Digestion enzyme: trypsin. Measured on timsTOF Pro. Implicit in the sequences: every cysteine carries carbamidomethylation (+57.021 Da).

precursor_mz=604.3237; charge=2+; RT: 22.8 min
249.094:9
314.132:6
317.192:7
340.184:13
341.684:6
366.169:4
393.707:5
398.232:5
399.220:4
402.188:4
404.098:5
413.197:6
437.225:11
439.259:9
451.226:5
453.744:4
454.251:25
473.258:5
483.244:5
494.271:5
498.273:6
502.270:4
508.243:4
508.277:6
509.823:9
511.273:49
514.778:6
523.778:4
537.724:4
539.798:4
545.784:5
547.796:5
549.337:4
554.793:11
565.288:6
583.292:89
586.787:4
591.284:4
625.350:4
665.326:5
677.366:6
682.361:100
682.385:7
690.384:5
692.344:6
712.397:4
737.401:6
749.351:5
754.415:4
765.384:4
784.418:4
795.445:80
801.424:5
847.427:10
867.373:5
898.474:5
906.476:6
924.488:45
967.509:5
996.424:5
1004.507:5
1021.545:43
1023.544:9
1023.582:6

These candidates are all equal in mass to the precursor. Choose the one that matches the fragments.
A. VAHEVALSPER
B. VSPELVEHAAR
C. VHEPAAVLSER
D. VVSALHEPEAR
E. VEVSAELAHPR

VSPELVEHAAR, option B. Matching the b and y ions to the spectrum gives 1 for A, 12 for B, 1 for C, 1 for D and 1 for E.

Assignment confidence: 99%
Peak identities: 314.132 is int(SPE); 317.192 is y3; 340.184 is int(PEL); 341.684 is y6^2; 413.197 is b4; 437.225 is y4-NH3; 453.744 is y8-H2O^2; 454.251 is y4; 502.270 is y9-H2O^2; 508.277 is b5-H2O; 511.273 is y9^2; 545.784 is y10-H2O^2; 554.793 is y10^2; 565.288 is y5-H2O; 583.292 is y5; 625.350 is b6; 665.326 is y6-NH3; 682.361 is y6; 795.445 is y7; 906.476 is y8-H2O; 924.488 is y8; 1004.507 is y9-NH3; 1021.545 is y9